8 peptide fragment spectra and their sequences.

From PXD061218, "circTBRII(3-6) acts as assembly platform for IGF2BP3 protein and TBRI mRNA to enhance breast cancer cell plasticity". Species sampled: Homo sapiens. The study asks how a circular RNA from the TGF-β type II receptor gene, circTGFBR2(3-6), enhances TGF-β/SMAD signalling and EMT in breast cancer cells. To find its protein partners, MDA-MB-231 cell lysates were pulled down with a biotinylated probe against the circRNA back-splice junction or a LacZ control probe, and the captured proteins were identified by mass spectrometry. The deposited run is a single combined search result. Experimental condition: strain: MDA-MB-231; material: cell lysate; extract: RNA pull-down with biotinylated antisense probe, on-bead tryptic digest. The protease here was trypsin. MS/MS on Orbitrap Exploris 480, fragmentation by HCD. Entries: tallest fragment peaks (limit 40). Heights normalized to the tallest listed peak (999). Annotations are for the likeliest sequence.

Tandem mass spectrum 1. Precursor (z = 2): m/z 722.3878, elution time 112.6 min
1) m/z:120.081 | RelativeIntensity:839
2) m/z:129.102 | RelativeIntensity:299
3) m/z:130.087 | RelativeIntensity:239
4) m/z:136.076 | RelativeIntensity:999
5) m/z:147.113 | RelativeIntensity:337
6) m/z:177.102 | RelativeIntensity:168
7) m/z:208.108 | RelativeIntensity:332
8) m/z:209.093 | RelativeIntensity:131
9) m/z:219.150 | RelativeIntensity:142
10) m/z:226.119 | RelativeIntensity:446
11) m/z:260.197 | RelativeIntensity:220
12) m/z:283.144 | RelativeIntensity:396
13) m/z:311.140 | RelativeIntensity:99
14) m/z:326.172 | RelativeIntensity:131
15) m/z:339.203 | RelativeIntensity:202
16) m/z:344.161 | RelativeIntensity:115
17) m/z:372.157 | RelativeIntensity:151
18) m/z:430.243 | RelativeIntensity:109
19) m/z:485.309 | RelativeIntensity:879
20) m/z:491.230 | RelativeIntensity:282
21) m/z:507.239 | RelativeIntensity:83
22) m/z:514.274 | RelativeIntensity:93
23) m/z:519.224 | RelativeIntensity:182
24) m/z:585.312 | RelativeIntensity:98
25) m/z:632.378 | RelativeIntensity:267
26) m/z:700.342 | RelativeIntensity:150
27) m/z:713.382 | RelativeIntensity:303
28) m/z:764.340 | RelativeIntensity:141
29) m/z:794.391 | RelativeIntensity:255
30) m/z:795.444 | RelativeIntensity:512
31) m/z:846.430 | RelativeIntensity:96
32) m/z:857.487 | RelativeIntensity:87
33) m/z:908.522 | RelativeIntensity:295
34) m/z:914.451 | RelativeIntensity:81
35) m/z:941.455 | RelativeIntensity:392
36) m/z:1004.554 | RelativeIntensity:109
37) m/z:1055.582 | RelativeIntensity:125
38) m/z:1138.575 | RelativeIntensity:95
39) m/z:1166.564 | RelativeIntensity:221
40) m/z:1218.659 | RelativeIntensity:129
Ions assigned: 120.081 = immonium F, 129.102 = y1-H2O, 130.087 = y1-NH3, 136.076 = immonium Y, 147.113 = y1, 208.108 = b2-H2O, 209.093 = b2-NH3, 226.119 = b2, 260.197 = y2, 283.144 = int YF-CO, 311.140 = int YF, 339.203 = int PQI, 372.157 = b3-NH3, 485.309 = y4, 519.224 = b4-NH3, 632.378 = y5, 713.382 = precursor-H2O(2+), 794.391 = b6-H2O, 795.444 = y6, 908.522 = y7, 941.455 = b7-H2O, 1166.564 = b9-H2O, 1218.659 = y9
Ranked matches:
- QPYFIYFPQIK | 99%
Elemental formula: C74H102N14O16
Calculated mass: 1442.7598 Da
Organism: Homo sapiens

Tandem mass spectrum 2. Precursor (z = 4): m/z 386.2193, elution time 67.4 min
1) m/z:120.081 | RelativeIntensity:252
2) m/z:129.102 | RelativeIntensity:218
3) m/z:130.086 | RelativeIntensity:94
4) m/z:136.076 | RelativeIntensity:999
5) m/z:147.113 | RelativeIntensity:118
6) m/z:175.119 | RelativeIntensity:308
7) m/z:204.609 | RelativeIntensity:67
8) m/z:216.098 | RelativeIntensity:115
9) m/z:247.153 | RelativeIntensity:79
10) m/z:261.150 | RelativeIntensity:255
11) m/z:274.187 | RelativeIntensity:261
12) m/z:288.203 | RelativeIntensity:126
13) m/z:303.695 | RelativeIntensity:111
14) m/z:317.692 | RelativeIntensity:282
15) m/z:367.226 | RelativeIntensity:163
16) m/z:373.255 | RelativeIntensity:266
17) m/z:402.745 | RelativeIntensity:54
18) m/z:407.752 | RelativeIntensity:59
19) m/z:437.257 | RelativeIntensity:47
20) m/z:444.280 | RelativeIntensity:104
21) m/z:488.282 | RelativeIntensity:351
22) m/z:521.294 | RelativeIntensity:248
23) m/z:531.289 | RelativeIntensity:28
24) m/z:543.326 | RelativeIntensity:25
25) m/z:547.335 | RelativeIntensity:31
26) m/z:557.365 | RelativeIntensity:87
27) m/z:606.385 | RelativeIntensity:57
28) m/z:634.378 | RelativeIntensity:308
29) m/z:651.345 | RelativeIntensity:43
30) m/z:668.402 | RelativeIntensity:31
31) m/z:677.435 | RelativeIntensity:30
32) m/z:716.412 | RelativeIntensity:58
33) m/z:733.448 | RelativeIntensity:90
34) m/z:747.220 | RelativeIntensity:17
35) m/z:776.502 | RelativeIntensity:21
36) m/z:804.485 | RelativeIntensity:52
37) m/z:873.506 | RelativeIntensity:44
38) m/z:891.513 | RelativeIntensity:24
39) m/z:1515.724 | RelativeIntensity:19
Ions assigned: 136.076 = immonium Y, 175.119 = y1, 204.609 = b3(2+), 261.150 = b4(2+), 274.187 = y2, 317.692 = b5(2+), 367.226 = b6(2+), 373.255 = y3, 402.745 = b7(2+), 437.257 = b8-H2O(2+), 488.282 = y4, 521.294 = b4, 606.385 = a5, 634.378 = b5, 651.345 = y5, 733.448 = b6, 804.485 = b7, 873.506 = b8-H2O, 891.513 = b8
Ranked matches:
- RHNLIVASYDVVR | 99%
Elemental formula: C68H112N22O19
Calculated mass: 1540.8474 Da
Organism: Homo sapiens

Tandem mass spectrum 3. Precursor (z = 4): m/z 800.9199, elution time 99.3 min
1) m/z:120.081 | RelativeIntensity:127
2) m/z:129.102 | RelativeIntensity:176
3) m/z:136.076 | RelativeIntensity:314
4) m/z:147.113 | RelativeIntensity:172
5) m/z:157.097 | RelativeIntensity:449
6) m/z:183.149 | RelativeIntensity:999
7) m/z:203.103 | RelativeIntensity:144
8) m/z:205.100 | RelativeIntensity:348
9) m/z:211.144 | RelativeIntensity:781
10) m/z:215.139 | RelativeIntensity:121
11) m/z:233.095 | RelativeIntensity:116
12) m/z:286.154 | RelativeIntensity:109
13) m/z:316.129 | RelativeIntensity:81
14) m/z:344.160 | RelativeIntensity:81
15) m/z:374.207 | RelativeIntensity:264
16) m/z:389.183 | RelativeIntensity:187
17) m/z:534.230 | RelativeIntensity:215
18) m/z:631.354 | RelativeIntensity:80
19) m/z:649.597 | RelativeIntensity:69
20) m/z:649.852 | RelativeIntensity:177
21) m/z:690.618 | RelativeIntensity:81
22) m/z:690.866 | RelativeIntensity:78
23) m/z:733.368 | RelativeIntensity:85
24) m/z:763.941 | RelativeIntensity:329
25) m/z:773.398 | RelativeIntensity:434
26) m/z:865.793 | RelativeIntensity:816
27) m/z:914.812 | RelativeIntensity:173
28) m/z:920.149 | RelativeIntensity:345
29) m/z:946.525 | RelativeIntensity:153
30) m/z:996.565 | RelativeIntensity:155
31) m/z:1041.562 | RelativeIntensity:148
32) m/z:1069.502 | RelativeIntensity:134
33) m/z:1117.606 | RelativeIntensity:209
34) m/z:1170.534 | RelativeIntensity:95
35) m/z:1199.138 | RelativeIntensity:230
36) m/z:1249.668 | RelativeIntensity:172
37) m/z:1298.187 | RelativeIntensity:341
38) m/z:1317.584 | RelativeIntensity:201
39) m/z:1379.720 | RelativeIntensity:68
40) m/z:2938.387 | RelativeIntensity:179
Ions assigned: 120.081 = immonium F, 129.102 = y1-H2O, 136.076 = immonium Y, 147.113 = y1, 183.149 = int PI-CO, 205.100 = a2, 211.144 = int PI, 233.095 = b2, 374.207 = int PIY, 631.354 = y16(3+), 763.941 = y13(2+), 865.793 = y22(3+), 920.149 = y23(3+), 946.525 = y16(2+), 1117.606 = y19(2+), 1199.138 = y20(2+), 1249.668 = y21(2+), 1298.187 = y22(2+), 1379.720 = y23(2+)
Ranked matches:
- TMPIYPTYNEVHLDERPFLRPNIISGK | 90%
Elemental formula: C146H226N38O41S
Calculated mass: 3199.6488 Da
Organism: Homo sapiens

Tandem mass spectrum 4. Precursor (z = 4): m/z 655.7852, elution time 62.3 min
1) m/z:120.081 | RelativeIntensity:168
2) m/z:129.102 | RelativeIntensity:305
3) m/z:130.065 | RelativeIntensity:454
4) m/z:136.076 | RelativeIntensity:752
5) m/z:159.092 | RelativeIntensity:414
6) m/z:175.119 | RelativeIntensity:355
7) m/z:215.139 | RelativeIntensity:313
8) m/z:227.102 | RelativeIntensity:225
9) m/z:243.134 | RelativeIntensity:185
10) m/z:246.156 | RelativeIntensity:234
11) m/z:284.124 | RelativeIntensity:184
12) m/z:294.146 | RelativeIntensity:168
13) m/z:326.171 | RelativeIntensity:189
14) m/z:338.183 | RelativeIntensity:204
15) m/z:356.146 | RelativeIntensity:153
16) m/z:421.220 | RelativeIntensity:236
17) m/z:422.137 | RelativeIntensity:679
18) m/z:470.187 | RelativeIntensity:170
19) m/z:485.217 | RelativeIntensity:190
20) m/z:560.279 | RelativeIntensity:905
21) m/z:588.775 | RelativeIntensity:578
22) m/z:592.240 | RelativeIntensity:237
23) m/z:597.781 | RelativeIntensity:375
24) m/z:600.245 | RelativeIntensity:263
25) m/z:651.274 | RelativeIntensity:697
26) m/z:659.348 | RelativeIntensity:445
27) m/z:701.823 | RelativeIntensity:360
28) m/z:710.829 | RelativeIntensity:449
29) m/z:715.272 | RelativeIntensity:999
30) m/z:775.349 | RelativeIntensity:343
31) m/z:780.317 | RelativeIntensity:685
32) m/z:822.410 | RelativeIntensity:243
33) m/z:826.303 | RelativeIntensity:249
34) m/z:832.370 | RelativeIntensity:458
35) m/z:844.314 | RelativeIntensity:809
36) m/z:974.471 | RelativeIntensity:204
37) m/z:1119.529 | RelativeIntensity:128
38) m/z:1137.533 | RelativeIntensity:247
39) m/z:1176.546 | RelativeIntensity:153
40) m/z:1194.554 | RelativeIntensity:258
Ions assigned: 136.076 = immonium Y, 175.119 = y1, 215.139 = int TI, 227.102 = int PE, 243.134 = int LE, 284.124 = int GPE, 326.171 = b3-H2O, 338.183 = y2, 356.146 = int PEE, 421.220 = y3-CH4SO, 470.187 = int PEEN, 485.217 = y3, 588.775 = b10-H2O(2+), 597.781 = b10(2+), 600.245 = y4, 651.274 = y5-CH4SO, 701.823 = b12-H2O(2+), 710.829 = b12(2+), 715.272 = y5, 775.349 = b13(2+), 780.317 = y6-CH4SO, 826.303 = y6-H2O, 832.370 = b14(2+), 844.314 = y6, 974.471 = b8, 1119.529 = b9-H2O, 1137.533 = b9, 1176.546 = b10-H2O, 1194.554 = b10
Ranked matches:
- ETIVHQHEYGPEENLEDDM(ox)YR | 99%
Elemental formula: C111H162N30O42S
Calculated mass: 2619.1184 Da
Organism: Homo sapiens

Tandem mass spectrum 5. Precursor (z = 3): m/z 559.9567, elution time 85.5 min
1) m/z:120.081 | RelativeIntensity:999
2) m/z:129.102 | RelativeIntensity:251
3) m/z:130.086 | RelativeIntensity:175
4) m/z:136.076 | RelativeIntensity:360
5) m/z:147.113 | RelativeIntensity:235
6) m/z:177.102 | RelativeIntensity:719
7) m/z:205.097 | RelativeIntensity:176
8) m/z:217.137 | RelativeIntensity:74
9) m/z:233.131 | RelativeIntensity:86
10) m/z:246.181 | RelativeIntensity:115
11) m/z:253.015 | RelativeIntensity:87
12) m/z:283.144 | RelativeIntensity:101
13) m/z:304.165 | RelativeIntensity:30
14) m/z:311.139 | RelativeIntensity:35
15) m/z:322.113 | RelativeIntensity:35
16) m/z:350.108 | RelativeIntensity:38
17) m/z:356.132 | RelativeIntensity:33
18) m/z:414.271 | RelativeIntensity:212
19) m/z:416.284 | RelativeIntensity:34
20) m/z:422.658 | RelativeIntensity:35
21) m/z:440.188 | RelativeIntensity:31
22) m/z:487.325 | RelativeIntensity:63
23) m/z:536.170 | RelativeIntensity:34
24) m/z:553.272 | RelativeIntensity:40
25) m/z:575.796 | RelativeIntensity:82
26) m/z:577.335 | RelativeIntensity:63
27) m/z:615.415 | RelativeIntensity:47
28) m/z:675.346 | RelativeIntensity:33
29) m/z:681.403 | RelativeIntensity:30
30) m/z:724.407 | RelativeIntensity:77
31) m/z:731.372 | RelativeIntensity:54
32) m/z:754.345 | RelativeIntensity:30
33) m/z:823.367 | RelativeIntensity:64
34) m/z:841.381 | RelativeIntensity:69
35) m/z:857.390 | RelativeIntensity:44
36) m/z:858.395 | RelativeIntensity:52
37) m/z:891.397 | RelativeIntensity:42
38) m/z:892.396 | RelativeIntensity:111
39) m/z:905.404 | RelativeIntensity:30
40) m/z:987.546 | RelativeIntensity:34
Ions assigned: 120.081 = immonium F, 129.102 = y1-H2O, 130.086 = y1-NH3, 136.076 = immonium Y, 147.113 = y1, 283.144 = int FY-CO, 311.139 = int FY, 414.271 = y4, 440.188 = b4, 553.272 = b5, 577.335 = y5, 724.407 = y6, 754.345 = b7, 823.367 = b8-H2O, 841.381 = b8
Ranked matches:
- SNTHISNSLFYPLGK | 99%
Elemental formula: C76H116N20O23
Calculated mass: 1676.8522 Da
Organism: Homo sapiens

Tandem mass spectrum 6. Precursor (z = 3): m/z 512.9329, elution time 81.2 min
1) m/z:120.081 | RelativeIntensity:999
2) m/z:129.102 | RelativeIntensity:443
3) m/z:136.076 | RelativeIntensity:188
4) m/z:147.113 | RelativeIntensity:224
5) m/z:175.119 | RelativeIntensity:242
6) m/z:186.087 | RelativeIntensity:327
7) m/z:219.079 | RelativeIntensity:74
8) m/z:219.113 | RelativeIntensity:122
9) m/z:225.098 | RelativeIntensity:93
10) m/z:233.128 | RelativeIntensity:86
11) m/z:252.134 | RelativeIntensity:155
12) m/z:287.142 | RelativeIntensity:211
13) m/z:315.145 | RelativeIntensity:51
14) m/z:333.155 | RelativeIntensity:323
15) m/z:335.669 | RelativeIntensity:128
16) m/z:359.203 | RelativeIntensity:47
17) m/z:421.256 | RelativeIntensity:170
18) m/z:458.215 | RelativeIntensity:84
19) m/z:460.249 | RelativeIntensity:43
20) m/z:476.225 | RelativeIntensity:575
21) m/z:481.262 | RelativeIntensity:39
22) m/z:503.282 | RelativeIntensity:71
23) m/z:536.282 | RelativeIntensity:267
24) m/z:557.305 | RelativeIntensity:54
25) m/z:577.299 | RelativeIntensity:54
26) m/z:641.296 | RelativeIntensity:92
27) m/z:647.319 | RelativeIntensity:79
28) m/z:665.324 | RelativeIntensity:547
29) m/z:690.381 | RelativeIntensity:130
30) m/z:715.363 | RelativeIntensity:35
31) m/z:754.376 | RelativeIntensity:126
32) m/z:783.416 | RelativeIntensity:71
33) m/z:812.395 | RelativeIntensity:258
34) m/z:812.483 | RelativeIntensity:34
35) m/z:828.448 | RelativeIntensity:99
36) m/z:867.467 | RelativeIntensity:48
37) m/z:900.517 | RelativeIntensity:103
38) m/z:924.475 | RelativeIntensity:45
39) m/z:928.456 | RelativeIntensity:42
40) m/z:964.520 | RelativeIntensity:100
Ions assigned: 120.081 = immonium F, 129.102 = y1-H2O, 147.113 = y1, 225.098 = b2, 252.134 = int PPG, 287.142 = b6(2+), 335.669 = b7(2+), 458.215 = b5-H2O, 476.225 = b5, 577.299 = y5-CH4SO, 641.296 = y5, 690.381 = y6-CH4SO, 754.376 = y6, 783.416 = b8, 867.467 = y7, 900.517 = y8-CH4SO, 964.520 = y8
Ranked matches:
- HSPPGPPILAEM(ox)FK | 99%
Elemental formula: C71H109N17O19S
Calculated mass: 1535.7806 Da
Organism: Homo sapiens

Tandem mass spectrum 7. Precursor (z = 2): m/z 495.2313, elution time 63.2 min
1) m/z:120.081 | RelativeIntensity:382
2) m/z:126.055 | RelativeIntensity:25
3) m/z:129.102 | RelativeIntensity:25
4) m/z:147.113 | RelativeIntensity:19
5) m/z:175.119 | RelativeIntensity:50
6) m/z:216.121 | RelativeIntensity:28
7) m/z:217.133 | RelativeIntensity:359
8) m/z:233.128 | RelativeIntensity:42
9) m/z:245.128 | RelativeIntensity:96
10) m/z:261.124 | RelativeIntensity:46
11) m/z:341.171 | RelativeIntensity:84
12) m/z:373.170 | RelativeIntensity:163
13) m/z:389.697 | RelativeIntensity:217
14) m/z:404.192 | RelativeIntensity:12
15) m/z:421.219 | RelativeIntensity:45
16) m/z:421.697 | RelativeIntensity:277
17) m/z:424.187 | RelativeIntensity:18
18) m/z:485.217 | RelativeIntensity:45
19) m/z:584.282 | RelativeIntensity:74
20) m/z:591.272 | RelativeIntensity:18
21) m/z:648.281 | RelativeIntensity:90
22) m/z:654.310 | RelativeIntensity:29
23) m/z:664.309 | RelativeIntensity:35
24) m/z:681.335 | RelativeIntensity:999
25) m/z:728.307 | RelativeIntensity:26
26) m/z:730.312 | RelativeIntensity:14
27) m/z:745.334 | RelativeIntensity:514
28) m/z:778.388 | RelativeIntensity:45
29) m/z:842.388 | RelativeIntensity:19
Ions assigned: 120.081 = immonium F, 175.119 = y1, 217.133 = a2, 233.128 = int PY-CO, 245.128 = b2, 261.124 = int PY, 341.171 = y5-CH4SO(2+), 373.170 = y5(2+), 389.697 = y6-CH4SO(2+), 421.219 = y3-CH4SO, 421.697 = y6(2+), 424.187 = int PYY, 485.217 = y3, 584.282 = y4-CH4SO, 648.281 = y4, 681.335 = y5-CH4SO, 728.307 = y5-NH3, 745.334 = y5, 778.388 = y6-CH4SO, 842.388 = y6
Ranked matches:
- FPPYYM(ox)R | 99%
Elemental formula: C48H64N10O11S
Calculated mass: 988.4477 Da
Organism: Homo sapiens

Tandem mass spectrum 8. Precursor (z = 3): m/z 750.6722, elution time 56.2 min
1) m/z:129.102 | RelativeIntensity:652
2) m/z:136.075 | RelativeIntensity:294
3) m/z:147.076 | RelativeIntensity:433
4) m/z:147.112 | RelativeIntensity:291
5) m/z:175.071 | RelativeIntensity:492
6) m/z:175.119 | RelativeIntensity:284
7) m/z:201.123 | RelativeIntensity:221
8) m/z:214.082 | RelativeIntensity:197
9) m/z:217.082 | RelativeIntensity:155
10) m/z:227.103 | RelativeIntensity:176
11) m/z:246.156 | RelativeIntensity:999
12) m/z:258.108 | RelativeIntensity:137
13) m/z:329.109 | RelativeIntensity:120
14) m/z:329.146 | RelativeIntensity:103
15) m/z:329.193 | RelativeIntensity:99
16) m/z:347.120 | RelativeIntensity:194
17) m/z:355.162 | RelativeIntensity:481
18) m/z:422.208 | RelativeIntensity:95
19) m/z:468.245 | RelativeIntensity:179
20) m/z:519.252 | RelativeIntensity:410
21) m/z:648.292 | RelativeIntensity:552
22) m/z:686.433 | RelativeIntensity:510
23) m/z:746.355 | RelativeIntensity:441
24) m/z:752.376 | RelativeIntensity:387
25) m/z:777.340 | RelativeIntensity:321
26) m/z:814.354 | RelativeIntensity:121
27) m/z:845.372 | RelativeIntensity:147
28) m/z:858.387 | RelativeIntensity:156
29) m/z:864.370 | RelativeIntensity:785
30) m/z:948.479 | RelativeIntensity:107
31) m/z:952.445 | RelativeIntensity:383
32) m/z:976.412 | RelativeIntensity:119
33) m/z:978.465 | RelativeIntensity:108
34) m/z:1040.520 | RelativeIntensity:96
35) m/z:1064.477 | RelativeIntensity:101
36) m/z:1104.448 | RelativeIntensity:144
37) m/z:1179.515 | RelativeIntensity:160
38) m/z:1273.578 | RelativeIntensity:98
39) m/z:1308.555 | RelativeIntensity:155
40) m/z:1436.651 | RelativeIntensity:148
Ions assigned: 147.076 = a2, 175.071 = b2, 175.119 = y1, 201.123 = int SL, 214.082 = b3-H2O, 217.082 = int SE, 227.103 = int PE, 246.156 = y2, 258.108 = int EQ, 329.109 = b4-H2O, 347.120 = b4, 355.162 = int PEQ, 468.245 = int PEQI, 519.252 = y5, 648.292 = y6, 777.340 = y7, 814.354 = b8, 864.370 = y8, 952.445 = y17(2+), 1064.477 = y10, 1179.515 = y11, 1308.555 = y12, 1436.651 = y13
Ranked matches:
- SSGDPEQIKEDSLSEESADAR | 99%
Elemental formula: C89H144N26O42
Calculated mass: 2248.9931 Da
Organism: Homo sapiens